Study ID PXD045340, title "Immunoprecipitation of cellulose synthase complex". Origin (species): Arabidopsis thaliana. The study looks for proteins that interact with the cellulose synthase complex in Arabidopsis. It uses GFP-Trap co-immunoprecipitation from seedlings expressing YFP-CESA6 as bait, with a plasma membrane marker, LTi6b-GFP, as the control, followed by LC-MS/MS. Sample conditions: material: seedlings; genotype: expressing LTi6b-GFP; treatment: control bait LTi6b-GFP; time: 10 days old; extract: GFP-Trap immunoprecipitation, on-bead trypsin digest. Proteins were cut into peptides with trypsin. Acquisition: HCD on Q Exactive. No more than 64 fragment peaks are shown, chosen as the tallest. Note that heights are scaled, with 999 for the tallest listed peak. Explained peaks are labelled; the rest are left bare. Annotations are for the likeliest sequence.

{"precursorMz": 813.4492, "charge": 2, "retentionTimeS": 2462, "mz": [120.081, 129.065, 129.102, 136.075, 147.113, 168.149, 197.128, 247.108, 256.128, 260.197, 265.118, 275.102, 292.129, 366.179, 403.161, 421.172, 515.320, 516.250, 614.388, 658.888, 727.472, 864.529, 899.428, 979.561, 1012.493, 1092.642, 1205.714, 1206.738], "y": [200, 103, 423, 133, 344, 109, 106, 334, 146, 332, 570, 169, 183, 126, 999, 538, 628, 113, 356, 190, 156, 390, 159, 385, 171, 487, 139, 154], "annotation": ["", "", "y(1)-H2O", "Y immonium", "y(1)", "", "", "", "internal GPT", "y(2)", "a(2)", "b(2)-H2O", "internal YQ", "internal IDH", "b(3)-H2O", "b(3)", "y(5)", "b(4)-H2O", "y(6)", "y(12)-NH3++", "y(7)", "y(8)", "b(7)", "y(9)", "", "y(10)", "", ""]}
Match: EYQIIDHLVGPTLK (very strong, 99%)
Modified residues: none; Calculated monoisotopic mass: 1624.8825 Da; Precursor mass error: +0.9 ppm; Backbone bonds with an ion: 9 of 13; Precursor neutral mass: 1624.884 Da